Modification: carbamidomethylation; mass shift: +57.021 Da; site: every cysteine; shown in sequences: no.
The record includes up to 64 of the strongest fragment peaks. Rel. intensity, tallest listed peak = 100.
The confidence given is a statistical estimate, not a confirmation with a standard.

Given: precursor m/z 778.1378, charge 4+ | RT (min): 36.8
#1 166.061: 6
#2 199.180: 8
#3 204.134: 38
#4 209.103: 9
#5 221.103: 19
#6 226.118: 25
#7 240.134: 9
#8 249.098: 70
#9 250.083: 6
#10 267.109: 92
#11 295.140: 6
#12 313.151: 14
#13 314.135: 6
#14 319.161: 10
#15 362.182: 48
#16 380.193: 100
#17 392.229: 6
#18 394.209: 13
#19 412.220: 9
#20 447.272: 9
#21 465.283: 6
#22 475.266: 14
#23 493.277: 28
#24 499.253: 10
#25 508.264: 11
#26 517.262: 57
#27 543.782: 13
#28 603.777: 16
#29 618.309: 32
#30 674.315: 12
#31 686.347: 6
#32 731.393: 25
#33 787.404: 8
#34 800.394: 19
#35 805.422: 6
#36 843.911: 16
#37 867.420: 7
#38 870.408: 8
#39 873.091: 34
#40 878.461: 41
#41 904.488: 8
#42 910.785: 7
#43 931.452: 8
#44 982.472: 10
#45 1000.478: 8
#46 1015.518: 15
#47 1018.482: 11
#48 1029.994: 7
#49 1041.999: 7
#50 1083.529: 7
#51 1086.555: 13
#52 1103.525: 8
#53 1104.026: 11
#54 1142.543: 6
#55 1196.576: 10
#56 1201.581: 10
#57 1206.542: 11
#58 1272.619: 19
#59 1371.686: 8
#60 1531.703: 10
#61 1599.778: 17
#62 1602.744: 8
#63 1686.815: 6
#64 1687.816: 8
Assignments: y2 +GK (204.134), y3 +D (319.161), y5 +PT (517.262), y6 +T (618.309), y7 +I (731.393), y8 +F (878.461), y9 +H (1015.518), y9++ (508.264), y10 +A (1086.555), y10++ (543.782), y11 +D (1201.581), y12 +A (1272.619), y13 +V (1371.686), y13++ (686.347), y15 +PM (1599.778), y15++ (800.394), y16 +S (1686.815), y16++ (843.911), y19++ +DEK (1029.994), y20++ +F (1103.525), y22++ +SV (1196.576), y24+++ +PQ (873.091), y25+++ +I (910.785), b2 +EH (267.109), b3 +I (380.193), b4 +I (493.277), b7 +PQS (805.422), b8 +V (904.488), y5-H2O (499.253), b2-H2O (249.098), b3-H2O (362.182), b4-H2O (475.266), b7-H2O (787.404), b7-H2O++ (394.209), a4 (465.283), internal-AH (209.103), internal-PQ (226.118), internal-PQS-H2O (295.140), internal-PQS (313.151), internal-PTD (314.135), internal-PQSV (412.220), internal-PQSVFD (674.315), y20++ M+1 (1104.026), y16 M+1 (1687.816)
Putative peptide: EHIIPQSVFDEKSPMVADAHFITPTDGK, 99%
Theoretical neutral mass: 3108.5226 Da
Mass error: -0.2 ppm
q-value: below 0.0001
Species: Flavobacterium johnsoniae
Precursor neutral mass: 3108.522 Da
Residues whose order the peaks leave open: E1-H2, P5-Q6, D10-K12, P14-M15, P24-T25, G27-K28

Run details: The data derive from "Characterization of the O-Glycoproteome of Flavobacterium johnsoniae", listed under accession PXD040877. Species sampled: Flavobacterium johnsoniae UW101. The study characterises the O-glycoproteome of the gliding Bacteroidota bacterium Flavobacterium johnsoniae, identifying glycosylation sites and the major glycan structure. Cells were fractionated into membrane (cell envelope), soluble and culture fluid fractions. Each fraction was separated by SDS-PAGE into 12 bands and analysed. Conditions of this sample: strain: UW101; extract: SDS-PAGE gel bands, trypsin digest. Cleavage enzyme: trypsin. Instrument of acquisition: Orbitrap Fusion Lumos.